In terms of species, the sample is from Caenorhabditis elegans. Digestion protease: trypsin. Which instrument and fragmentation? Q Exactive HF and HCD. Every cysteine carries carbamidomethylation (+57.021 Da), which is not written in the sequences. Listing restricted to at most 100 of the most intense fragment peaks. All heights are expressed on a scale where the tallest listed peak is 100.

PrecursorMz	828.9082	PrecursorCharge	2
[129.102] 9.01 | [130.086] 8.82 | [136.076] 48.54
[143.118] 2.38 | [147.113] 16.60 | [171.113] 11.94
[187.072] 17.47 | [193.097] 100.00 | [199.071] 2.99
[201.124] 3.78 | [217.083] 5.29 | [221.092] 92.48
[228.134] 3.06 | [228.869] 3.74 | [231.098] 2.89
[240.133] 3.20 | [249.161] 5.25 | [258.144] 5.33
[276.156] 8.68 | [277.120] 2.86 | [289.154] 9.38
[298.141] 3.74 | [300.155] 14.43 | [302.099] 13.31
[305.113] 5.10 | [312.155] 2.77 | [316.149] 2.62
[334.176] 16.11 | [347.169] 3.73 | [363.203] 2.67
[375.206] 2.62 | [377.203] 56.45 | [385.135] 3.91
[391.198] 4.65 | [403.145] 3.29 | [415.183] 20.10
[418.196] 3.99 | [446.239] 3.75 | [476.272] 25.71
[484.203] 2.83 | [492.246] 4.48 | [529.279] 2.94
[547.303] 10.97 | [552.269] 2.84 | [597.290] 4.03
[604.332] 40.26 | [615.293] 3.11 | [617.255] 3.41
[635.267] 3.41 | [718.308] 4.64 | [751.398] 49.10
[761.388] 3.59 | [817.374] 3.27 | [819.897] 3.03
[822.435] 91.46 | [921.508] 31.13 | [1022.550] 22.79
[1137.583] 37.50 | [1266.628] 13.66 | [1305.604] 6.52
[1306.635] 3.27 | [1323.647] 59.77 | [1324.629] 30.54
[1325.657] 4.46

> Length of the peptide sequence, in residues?
Peptide length = 16 residues.

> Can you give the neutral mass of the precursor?
1655.802 Da [(m/z − 1.00728) × 2].

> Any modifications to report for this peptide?
No, none.

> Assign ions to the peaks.
mz,ion
147.113,y1 +K
276.156,y2 +E
377.203,y3 +T
476.272,y4 +V
547.303,y5 +A
604.332,y6 +G
751.398,y7 +F
822.435,y8 +A
921.508,y9 +V
1022.550,y10 +T
1137.583,y11 +D
1266.628,y12 +E
1323.647,y13 +G
221.092,b2 +GY
334.176,b3 +L
391.198,b4 +G
635.267,b6 +ED
129.102,y1-H2O
130.086,y1-NH3
258.144,y2-H2O
617.255,b6-H2O
718.308,b7-H2O
817.374,b8-H2O
193.097,a2
363.203,a4
819.897,precursor-H2O^2+
143.118,int LG-CO
171.113,int LG
187.072,int GE
199.071,int DT-H2O
201.124,int TV
217.083,int DT
228.134,int GAV
231.098,int TE
298.141,int DTV-H2O
300.155,int LGE
302.099,int GED
316.149,int DTV
347.169,int AFGA
375.206,int VAFG
403.145,int GEDT
415.183,int LGED
136.076,imm(Y)

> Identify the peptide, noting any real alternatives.
GYLGEDTVAFGAVTEK
Match probability: 99%

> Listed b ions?
b2, b3, b4 and b6.

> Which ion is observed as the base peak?
At m/z 193.097: a2, corresponding to the first 2 residues (GY), charge 1+, minus CO.

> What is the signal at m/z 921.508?
m/z: 921.508 | Ion: y9 | Description: the last 9 residues (VAFGAVTEK), charge 1+

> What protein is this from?
Peptidase A1 domain-containing protein (asp-5, O01532), residues 140 to 155; number of other genes with the same peptide: 1.